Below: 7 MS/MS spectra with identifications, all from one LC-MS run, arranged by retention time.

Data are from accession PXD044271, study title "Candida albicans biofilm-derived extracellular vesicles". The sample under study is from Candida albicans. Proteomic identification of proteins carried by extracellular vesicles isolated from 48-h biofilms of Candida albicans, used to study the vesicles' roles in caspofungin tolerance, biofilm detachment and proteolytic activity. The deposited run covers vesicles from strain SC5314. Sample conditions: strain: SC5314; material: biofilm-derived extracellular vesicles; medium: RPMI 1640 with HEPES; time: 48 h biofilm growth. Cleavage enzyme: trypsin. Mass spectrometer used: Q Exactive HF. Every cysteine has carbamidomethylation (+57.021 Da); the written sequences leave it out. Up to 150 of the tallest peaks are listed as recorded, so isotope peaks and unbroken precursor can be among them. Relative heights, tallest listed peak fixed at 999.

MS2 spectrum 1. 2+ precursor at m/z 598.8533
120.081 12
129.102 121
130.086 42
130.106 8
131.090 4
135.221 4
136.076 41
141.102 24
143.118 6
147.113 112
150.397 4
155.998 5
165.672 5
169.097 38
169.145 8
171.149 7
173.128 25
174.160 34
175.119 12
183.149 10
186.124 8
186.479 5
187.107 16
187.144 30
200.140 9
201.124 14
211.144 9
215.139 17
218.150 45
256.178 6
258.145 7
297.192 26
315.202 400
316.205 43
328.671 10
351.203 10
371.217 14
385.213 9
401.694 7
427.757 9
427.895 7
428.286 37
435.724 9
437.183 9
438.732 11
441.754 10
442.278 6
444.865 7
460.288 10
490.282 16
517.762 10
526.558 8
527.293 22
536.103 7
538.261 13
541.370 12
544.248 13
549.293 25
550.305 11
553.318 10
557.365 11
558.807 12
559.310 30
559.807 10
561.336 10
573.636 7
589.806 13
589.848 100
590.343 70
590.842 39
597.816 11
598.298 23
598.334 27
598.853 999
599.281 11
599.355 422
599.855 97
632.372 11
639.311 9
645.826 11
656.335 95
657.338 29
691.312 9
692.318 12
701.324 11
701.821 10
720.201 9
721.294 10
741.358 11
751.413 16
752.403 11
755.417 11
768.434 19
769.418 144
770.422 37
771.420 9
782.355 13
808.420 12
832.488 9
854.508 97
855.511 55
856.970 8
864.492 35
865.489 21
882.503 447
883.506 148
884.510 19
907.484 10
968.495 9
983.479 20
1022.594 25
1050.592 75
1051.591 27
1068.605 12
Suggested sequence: QRLEEILPAK
Reliability: near certain, 99%
Annotated peaks: 147.113 -> y1, 218.150 -> y2, 315.202 -> y3, 428.286 -> y4, 541.370 -> y5, 527.293 -> b4, 656.335 -> b5, 328.671 -> b5(2+), 769.418 -> b6, 385.213 -> b6(2+), 882.503 -> b7, 441.754 -> b7(2+), 490.282 -> b8(2+), 1050.592 -> b9, 129.102 -> y1-H2O, 130.086 -> y1-NH3, 200.140 -> y2-H2O, 201.124 -> y2-NH3, 297.192 -> y3-H2O, 639.311 -> b5-NH3, 751.413 -> b6-H2O, 864.492 -> b7-H2O, 854.508 -> a7, 1022.594 -> a9, 589.848 -> parent-H2O(2+), 598.853 -> parent(2+), 141.102 -> internal PA-CO, 169.097 -> internal PA, 183.149 -> internal LP-CO, 211.144 -> internal LP, 130.106 -> y1-H2O M+1, 131.090 -> y1-NH3 M+1, 316.205 -> y3 M+1, 599.355 -> parent(2+) M+1, 599.855 -> parent(2+) M+2, 657.338 -> b5 M+1, 770.422 -> b6 M+1, 771.420 -> b6 M+2, 855.511 -> a7 M+1, 865.489 -> b7-H2O M+1, 883.506 -> b7 M+1, 884.510 -> b7 M+2, 1051.591 -> b9 M+1

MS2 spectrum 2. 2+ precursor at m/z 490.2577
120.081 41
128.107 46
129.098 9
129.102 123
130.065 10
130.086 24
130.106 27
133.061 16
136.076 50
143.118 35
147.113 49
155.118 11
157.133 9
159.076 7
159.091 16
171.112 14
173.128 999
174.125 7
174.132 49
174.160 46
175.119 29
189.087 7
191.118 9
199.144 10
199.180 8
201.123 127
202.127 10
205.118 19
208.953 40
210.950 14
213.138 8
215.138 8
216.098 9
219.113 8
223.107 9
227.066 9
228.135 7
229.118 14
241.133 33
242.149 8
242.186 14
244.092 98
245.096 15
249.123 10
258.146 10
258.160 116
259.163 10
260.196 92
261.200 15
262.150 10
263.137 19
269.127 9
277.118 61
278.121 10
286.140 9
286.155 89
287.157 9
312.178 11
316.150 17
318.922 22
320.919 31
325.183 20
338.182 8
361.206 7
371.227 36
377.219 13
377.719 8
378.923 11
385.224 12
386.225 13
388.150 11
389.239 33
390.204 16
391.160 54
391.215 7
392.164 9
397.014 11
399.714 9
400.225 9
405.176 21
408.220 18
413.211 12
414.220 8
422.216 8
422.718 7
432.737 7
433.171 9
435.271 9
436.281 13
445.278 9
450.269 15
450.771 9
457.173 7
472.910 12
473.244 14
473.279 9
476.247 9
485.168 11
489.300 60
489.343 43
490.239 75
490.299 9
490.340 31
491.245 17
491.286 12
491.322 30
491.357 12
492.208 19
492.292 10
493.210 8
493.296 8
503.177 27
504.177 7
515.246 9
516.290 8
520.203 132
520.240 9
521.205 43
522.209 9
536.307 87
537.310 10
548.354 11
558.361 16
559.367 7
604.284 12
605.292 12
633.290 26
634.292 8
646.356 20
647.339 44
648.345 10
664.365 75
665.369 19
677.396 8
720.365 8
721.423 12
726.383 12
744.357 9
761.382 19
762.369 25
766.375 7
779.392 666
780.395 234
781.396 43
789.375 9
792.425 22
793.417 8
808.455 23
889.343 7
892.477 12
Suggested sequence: SIDQFEIK
Reliability: near certain, 99%
Annotated peaks: 147.113 -> y1, 260.196 -> y2, 389.239 -> y3, 536.307 -> y4, 664.365 -> y5, 779.392 -> y6, 390.204 -> y6(2+), 892.477 -> y7, 201.123 -> b2, 316.150 -> b3, 129.102 -> y1-H2O, 130.086 -> y1-NH3, 242.186 -> y2-H2O, 371.227 -> y3-H2O, 646.356 -> y5-H2O, 647.339 -> y5-NH3, 761.382 -> y6-H2O, 762.369 -> y6-NH3, 173.128 -> a2, 216.098 -> internal DQ-CO, 229.118 -> internal ID, 244.092 -> internal DQ, 249.123 -> internal FE-CO, 277.118 -> internal FE, 391.160 -> internal DQF, 405.176 -> internal QFE, 520.203 -> internal DQFE, 120.081 -> immonium F, 130.106 -> y1-H2O M+1, 174.132 -> a2 M+1, 202.127 -> b2 M+1, 245.096 -> internal DQ M+1, 261.200 -> y2 M+1, 278.121 -> internal FE M+1, 392.164 -> internal DQF M+1, 521.205 -> internal DQFE M+1, 522.209 -> internal DQFE M+2, 537.310 -> y4 M+1, 648.345 -> y5-NH3 M+1, 665.369 -> y5 M+1, 780.395 -> y6 M+1, 781.396 -> y6 M+2

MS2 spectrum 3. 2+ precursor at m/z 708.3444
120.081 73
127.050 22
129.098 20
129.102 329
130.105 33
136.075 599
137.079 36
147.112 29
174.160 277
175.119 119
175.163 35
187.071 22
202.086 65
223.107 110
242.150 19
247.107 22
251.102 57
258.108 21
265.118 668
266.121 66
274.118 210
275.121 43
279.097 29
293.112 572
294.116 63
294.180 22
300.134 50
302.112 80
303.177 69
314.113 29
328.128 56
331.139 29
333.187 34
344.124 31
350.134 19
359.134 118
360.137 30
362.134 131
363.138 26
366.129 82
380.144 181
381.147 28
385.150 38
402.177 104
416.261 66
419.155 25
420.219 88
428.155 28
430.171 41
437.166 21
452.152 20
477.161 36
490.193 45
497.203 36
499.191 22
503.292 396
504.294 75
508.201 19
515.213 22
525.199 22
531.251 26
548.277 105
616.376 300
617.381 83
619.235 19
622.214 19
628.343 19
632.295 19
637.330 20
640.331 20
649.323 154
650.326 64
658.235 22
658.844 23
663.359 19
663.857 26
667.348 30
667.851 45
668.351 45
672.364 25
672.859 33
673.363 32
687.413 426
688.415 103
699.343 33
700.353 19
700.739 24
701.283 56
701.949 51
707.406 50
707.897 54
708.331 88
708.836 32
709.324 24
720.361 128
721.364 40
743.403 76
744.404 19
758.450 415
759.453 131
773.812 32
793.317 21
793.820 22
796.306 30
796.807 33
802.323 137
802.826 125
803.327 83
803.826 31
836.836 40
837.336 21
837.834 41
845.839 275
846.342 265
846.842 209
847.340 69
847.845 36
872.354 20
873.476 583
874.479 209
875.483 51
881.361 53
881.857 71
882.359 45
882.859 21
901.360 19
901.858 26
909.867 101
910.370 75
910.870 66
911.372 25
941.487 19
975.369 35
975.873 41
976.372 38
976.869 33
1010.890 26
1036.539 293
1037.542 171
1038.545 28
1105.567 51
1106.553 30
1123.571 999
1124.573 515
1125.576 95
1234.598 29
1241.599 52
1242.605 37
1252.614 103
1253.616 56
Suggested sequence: YESYDAALSLQR
Reliability: near certain, 99%
Annotated peaks: 175.119 -> y1, 303.177 -> y2, 416.261 -> y3, 503.292 -> y4, 616.376 -> y5, 687.413 -> y6, 758.450 -> y7, 873.476 -> y8, 1036.539 -> y9, 1123.571 -> y10, 1252.614 -> y11, 293.112 -> b2, 380.144 -> b3, 658.235 -> b5, 1105.567 -> y10-H2O, 1106.553 -> y10-NH3, 1234.598 -> y11-H2O, 362.134 -> b3-H2O, 525.199 -> b4-H2O, 265.118 -> a2, 699.343 -> parent-H2O(2+), 187.071 -> internal DA, 223.107 -> internal SY-CO, 242.150 -> internal LQ, 251.102 -> internal SY, 258.108 -> internal DAA, 279.097 -> internal YD, 350.134 -> internal YDA, 366.129 -> internal SYD, 437.166 -> internal SYDA, 136.075 -> immonium Y, 137.079 -> immonium Y M+1, 266.121 -> a2 M+1, 294.116 -> b2 M+1, 363.138 -> b3-H2O M+1, 381.147 -> b3 M+1, 504.294 -> y4 M+1, 617.381 -> y5 M+1, 688.415 -> y6 M+1, 759.453 -> y7 M+1, 874.479 -> y8 M+1, 875.483 -> y8 M+2, 1037.542 -> y9 M+1, 1038.545 -> y9 M+2, 1124.573 -> y10 M+1, 1125.576 -> y10 M+2, 1253.616 -> y11 M+1

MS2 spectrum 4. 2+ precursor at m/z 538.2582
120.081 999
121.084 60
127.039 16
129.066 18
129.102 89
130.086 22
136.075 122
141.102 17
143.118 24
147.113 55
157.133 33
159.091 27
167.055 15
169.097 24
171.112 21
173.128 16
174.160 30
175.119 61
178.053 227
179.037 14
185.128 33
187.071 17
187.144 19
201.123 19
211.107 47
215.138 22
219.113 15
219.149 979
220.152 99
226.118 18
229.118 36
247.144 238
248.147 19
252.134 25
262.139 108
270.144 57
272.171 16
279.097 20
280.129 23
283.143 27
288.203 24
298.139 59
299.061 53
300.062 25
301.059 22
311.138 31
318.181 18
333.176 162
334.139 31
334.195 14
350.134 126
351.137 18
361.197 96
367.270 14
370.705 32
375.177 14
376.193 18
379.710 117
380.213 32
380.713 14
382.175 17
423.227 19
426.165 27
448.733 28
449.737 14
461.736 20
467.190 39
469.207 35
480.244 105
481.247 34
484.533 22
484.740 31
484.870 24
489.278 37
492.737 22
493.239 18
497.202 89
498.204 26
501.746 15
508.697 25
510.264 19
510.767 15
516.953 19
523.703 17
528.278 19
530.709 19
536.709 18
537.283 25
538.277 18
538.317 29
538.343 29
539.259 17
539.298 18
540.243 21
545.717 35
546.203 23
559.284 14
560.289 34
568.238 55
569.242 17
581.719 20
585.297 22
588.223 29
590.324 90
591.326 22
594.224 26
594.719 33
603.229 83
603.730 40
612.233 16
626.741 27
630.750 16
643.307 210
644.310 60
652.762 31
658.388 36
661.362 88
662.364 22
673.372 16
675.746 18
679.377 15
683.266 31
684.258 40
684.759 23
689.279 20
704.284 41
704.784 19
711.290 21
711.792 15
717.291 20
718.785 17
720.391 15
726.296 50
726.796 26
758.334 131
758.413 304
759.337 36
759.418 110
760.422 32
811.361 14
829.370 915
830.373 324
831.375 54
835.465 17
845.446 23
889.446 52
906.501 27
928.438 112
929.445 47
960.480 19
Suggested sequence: FVADYFADK
Reliability: near certain, 99%
Annotated peaks: 147.113 -> y1, 262.139 -> y2, 333.176 -> y3, 480.244 -> y4, 643.307 -> y5, 758.334 -> y6, 829.370 -> y7, 928.438 -> y8, 247.144 -> b2, 318.181 -> b3, 129.102 -> y1-H2O, 130.086 -> y1-NH3, 811.361 -> y7-H2O, 219.149 -> a2, 143.118 -> internal VA-CO, 171.112 -> internal VA, 187.071 -> internal AD, 219.113 -> internal FA, 279.097 -> internal DY, 283.143 -> internal YF-CO, 311.138 -> internal YF, 334.139 -> internal FAD, 350.134 -> internal ADY, 382.175 -> internal YFA, 426.165 -> internal DYF, 497.202 -> internal ADYF, 120.081 -> immonium F, 136.075 -> immonium Y, 121.084 -> immonium F M+1, 220.152 -> a2 M+1, 248.147 -> b2 M+1, 351.137 -> internal ADY M+1, 481.247 -> y4 M+1, 498.204 -> internal ADYF M+1, 644.310 -> y5 M+1, 759.337 -> y6 M+1, 830.373 -> y7 M+1, 831.375 -> y7 M+2, 929.445 -> y8 M+1

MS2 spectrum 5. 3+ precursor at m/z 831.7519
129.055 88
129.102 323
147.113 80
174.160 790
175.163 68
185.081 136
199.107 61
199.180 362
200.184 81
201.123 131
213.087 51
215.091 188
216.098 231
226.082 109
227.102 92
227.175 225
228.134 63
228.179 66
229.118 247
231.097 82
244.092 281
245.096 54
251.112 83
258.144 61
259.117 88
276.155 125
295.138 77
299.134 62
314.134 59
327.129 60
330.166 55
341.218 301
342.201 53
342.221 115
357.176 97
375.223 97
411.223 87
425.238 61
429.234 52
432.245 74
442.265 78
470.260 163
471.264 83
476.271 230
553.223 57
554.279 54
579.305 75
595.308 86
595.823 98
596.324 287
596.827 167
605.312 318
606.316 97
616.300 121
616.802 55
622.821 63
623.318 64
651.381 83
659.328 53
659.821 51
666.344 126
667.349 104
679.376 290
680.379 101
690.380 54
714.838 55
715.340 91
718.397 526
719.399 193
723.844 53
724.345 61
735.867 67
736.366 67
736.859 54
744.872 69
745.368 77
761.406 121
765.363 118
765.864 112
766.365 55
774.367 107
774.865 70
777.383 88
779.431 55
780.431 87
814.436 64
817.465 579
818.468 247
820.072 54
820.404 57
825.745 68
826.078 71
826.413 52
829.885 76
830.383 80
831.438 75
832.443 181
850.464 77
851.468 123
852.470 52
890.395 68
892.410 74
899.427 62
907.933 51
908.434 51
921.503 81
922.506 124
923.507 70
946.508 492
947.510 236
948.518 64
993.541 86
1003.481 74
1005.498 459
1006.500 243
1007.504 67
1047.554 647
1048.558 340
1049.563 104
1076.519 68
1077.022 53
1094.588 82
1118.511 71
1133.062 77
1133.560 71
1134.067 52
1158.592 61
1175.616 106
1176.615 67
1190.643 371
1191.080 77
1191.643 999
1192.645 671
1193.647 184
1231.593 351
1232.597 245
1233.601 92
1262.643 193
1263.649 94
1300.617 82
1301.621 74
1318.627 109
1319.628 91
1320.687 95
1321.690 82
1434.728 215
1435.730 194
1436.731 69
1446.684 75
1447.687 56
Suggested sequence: IDLSLHPNDPESQTEVIETVEK
Reliability: near certain, 99%
Annotated peaks: 147.113 -> y1, 276.155 -> y2, 375.223 -> y3, 476.271 -> y4, 605.312 -> y5, 718.397 -> y6, 817.465 -> y7, 946.508 -> y8, 1047.554 -> y9, 1175.616 -> y10, 1262.643 -> y11, 744.872 -> y13(2+), 907.933 -> y16(2+), 1076.519 -> y19(2+), 1133.062 -> y20(2+), 229.118 -> b2, 342.201 -> b3, 429.234 -> b4, 679.376 -> b6, 1005.498 -> b9, 1231.593 -> b11, 616.300 -> b11(2+), 1318.627 -> b12, 659.821 -> b12(2+), 1446.684 -> b13, 723.844 -> b13(2+), 774.367 -> b14(2+), 129.102 -> y1-H2O, 258.144 -> y2-H2O, 1158.592 -> y10-NH3, 579.305 -> y10-H2O(2+), 622.821 -> y11-H2O(2+), 623.318 -> y11-NH3(2+), 735.867 -> y13-H2O(2+), 736.366 -> y13-NH3(2+), 899.427 -> y16-NH3(2+), 411.223 -> b4-H2O, 1300.617 -> b12-H2O, 714.838 -> b13-H2O(2+), 765.363 -> b14-H2O(2+), 829.885 -> b15-H2O(2+), 201.123 -> a2, 651.381 -> a6, 825.745 -> parent-H2O(3+), 199.107 -> internal PE-CO, 213.087 -> internal DP, 216.098 -> internal SQ, 227.102 -> internal PE, 231.097 -> internal TE, 314.134 -> internal PES, 327.129 -> internal PND, 330.166 -> internal TEV, 553.223 -> internal PNDPE, 606.316 -> y5 M+1, 616.802 -> b11(2+) M+1, 680.379 -> b6 M+1, 715.340 -> b13-H2O(2+) M+1, 719.399 -> y6 M+1, 724.345 -> b13(2+) M+1, 745.368 -> y13(2+) M+1, 765.864 -> b14-H2O(2+) M+1, 766.365 -> b14-H2O(2+) M+2, 774.865 -> b14(2+) M+1, 818.468 -> y7 M+1, 826.078 -> parent-H2O(3+) M+1, 826.413 -> parent-H2O(3+) M+2, 830.383 -> b15-H2O(2+) M+1, 908.434 -> y16(2+) M+1, 947.510 -> y8 M+1, 948.518 -> y8 M+2, 1006.500 -> b9 M+1, 1007.504 -> b9 M+2, 1048.558 -> y9 M+1, 1049.563 -> y9 M+2, 1077.022 -> y19(2+) M+1, 1133.560 -> y20(2+) M+1, 1134.067 -> y20(2+) M+2, 1176.615 -> y10 M+1, 1232.597 -> b11 M+1, 1233.601 -> b11 M+2, 1263.649 -> y11 M+1, 1301.621 -> b12-H2O M+1, 1319.628 -> b12 M+1, 1447.687 -> b13 M+1

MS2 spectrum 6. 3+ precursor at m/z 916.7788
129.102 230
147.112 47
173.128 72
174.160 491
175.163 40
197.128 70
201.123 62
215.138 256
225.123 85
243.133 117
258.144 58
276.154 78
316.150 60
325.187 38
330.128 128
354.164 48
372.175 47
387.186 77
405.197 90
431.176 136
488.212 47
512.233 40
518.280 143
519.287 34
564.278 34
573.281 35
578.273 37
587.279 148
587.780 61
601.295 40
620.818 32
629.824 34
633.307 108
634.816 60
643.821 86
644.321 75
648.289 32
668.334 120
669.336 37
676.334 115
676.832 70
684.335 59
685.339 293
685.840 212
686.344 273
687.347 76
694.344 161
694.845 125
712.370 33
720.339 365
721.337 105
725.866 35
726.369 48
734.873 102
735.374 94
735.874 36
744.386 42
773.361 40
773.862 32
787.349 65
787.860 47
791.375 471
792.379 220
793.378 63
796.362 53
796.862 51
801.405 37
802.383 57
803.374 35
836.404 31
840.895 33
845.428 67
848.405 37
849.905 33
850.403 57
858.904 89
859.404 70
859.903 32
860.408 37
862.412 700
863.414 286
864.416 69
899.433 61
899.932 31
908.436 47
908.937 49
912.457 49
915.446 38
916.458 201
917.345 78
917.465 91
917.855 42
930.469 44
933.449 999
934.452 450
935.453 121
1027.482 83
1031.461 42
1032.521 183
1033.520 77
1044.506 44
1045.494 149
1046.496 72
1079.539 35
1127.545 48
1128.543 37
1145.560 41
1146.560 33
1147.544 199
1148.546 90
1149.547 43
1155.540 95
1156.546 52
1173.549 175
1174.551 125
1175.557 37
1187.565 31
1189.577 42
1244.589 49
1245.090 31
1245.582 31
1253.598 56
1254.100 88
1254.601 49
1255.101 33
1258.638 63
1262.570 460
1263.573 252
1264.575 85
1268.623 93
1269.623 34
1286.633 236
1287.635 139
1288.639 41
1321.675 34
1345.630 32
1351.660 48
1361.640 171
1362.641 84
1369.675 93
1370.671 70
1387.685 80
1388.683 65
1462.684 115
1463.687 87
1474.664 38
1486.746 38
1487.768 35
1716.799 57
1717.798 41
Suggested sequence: EIESARPFDQLTVDDVAAASDLEEK
Reliability: near certain, 99%
Annotated peaks: 147.112 -> y1, 276.154 -> y2, 405.197 -> y3, 518.280 -> y4, 633.307 -> y5, 720.339 -> y6, 791.375 -> y7, 862.412 -> y8, 933.449 -> y9, 1032.521 -> y10, 1147.544 -> y11, 1262.570 -> y12, 1361.640 -> y13, 1462.684 -> y14, 1145.560 -> y21(2+), 1253.598 -> y23(2+), 243.133 -> b2, 372.175 -> b3, 930.469 -> b8, 1045.494 -> b9, 1173.549 -> b10, 587.279 -> b10(2+), 1286.633 -> b11, 643.821 -> b11(2+), 1387.685 -> b12, 694.344 -> b12(2+), 1486.746 -> b13, 1716.799 -> b15, 858.904 -> b15(2+), 908.436 -> b16(2+), 129.102 -> y1-H2O, 258.144 -> y2-H2O, 387.186 -> y3-H2O, 773.361 -> y7-H2O, 1244.589 -> y23-H2O(2+), 225.123 -> b2-H2O, 354.164 -> b3-H2O, 512.233 -> b5-H2O, 668.334 -> b6-H2O, 912.457 -> b8-H2O, 1027.482 -> b9-H2O, 1155.540 -> b10-H2O, 578.273 -> b10-H2O(2+), 1268.623 -> b11-H2O, 634.816 -> b11-H2O(2+), 1369.675 -> b12-H2O, 685.339 -> b12-H2O(2+), 734.873 -> b13-H2O(2+), 849.905 -> b15-H2O(2+), 899.433 -> b16-H2O(2+), 215.138 -> a2, 1258.638 -> a11, 173.128 -> internal TV-CO, 201.123 -> internal TV, 316.150 -> internal TVD, 330.128 -> internal VDD, 431.176 -> internal TVDD, 488.212 -> internal PFDQ, 601.295 -> internal PFDQL, 519.287 -> y4 M+1, 587.780 -> b10(2+) M+1, 644.321 -> b11(2+) M+1, 669.336 -> b6-H2O M+1, 685.840 -> b12-H2O(2+) M+1, 686.344 -> b12-H2O(2+) M+2, 694.845 -> b12(2+) M+1, 721.337 -> y6 M+1, 735.374 -> b13-H2O(2+) M+1, 735.874 -> b13-H2O(2+) M+2, 792.379 -> y7 M+1, 793.378 -> y7 M+2, 850.403 -> b15-H2O(2+) M+1, 859.404 -> b15(2+) M+1, 859.903 -> b15(2+) M+2, 860.408 -> b15(2+) M+3, 863.414 -> y8 M+1, 864.416 -> y8 M+2, 899.932 -> b16-H2O(2+) M+1, 908.937 -> b16(2+) M+1, 934.452 -> y9 M+1, 935.453 -> y9 M+2, 1033.520 -> y10 M+1, 1046.496 -> b9 M+1, 1148.546 -> y11 M+1, 1149.547 -> y11 M+2, 1156.546 -> b10-H2O M+1, 1174.551 -> b10 M+1, 1175.557 -> b10 M+2, 1245.090 -> y23-H2O(2+) M+1, 1245.582 -> y23-H2O(2+) M+2, 1254.100 -> y23(2+) M+1, 1254.601 -> y23(2+) M+2, 1255.101 -> y23(2+) M+3, 1263.573 -> y12 M+1, 1264.575 -> y12 M+2, 1269.623 -> b11-H2O M+1, 1287.635 -> b11 M+1, 1288.639 -> b11 M+2, 1362.641 -> y13 M+1, 1370.671 -> b12-H2O M+1, 1388.683 -> b12 M+1, 1463.687 -> y14 M+1, 1717.798 -> b15 M+1

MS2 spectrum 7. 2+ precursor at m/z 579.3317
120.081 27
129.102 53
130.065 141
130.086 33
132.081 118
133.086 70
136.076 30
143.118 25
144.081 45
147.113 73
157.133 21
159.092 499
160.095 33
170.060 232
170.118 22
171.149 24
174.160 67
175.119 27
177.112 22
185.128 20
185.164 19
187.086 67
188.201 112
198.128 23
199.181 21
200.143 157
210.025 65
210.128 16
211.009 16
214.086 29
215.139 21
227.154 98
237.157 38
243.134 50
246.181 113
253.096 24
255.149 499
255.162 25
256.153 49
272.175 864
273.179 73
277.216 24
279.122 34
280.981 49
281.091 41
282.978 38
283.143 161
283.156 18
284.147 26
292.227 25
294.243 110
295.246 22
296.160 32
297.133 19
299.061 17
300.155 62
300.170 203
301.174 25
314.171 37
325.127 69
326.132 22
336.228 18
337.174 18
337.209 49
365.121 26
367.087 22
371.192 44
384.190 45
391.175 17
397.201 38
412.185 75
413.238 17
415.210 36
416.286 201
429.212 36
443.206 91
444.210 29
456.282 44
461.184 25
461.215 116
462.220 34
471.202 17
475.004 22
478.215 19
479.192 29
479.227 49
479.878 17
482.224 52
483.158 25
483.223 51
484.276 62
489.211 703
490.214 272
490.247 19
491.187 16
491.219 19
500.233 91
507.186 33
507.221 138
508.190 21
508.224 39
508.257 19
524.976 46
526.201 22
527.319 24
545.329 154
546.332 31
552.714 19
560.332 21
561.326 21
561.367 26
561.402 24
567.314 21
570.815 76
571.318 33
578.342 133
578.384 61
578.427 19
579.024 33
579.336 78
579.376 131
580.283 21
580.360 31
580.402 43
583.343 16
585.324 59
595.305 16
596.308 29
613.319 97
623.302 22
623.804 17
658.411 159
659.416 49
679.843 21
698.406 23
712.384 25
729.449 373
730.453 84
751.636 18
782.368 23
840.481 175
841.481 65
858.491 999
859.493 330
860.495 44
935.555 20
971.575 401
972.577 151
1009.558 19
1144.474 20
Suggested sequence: WLEALEGIVK
Reliability: near certain, 99%
Annotated peaks: 147.113 -> y1, 246.181 -> y2, 416.286 -> y4, 545.329 -> y5, 658.411 -> y6, 729.449 -> y7, 858.491 -> y8, 971.575 -> y9, 300.170 -> b2, 429.212 -> b3, 129.102 -> y1-H2O, 130.086 -> y1-NH3, 527.319 -> y5-H2O, 840.481 -> y8-H2O, 272.175 -> a2, 570.815 -> parent-NH3(2+), 157.133 -> internal AL-CO, 185.128 -> internal AL, 215.139 -> internal LE-CO, 243.134 -> internal LE, 296.160 -> internal LEA-H2O, 300.155 -> internal LEG, 314.171 -> internal LEA, 371.192 -> internal ALEG, 413.238 -> internal LEGI, 159.092 -> immonium W, 160.095 -> immonium W M+1, 273.179 -> a2 M+1, 301.174 -> b2 M+1, 546.332 -> y5 M+1, 571.318 -> parent-NH3(2+) M+1, 659.416 -> y6 M+1, 730.453 -> y7 M+1, 841.481 -> y8-H2O M+1, 859.493 -> y8 M+1, 860.495 -> y8 M+2, 972.577 -> y9 M+1